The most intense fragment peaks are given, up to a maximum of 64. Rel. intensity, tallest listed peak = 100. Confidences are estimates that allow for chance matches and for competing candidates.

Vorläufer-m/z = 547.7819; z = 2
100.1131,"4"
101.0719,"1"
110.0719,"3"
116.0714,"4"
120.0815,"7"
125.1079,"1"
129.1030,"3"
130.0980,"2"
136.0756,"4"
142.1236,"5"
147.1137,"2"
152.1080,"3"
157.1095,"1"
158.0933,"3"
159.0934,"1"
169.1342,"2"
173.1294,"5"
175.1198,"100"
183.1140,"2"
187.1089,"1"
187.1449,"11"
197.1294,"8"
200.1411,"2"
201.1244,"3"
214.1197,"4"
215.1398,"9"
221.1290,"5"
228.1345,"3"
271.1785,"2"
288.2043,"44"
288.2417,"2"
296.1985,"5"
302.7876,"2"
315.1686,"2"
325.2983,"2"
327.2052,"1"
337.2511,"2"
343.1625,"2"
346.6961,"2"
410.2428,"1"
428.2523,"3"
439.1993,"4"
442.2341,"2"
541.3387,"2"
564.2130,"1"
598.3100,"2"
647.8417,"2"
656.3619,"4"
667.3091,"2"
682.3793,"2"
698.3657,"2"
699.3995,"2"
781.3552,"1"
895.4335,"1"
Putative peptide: LTVNLDC(+47.98)IR (prob. 45%); or LTVNLDC(+47.98)LR (prob. 45%)
Leucine and isoleucine cannot be told apart here.
Measured neutral mass: 1093.549 Da
Fragment ions (top candidate): y1 = 175.1198 | y2 = 288.2043 | y3 = 439.1993 | y5 = 667.3091 | y6 = 781.3552 | b2 = 215.1398 | b4 = 428.2523 | b5 = 541.3387 | b6 = 656.3619 | y1-H2O = 157.1095 | y1-NH3 = 158.0933 | y2-NH3 = 271.1785 | b2-H2O = 197.1294 | b3-H2O = 296.1985 | b4-H2O = 410.2428 | a2 = 187.1449 | internal-TV-CO = 173.1294 | internal-TV-H2O = 183.1140 | internal-NL-CO = 200.1411 | internal-TV = 201.1244 | internal-VN = 214.1197 | internal-NL = 228.1345 | internal-TVN = 315.1686 | internal-VNL = 327.2052 | internal-NLD = 343.1625 | internal-VNLD = 442.2341

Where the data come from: Species listed for the study: Mus musculus and Rattus norvegicus. Digestion enzyme: trypsin. Fragmentation | HCD.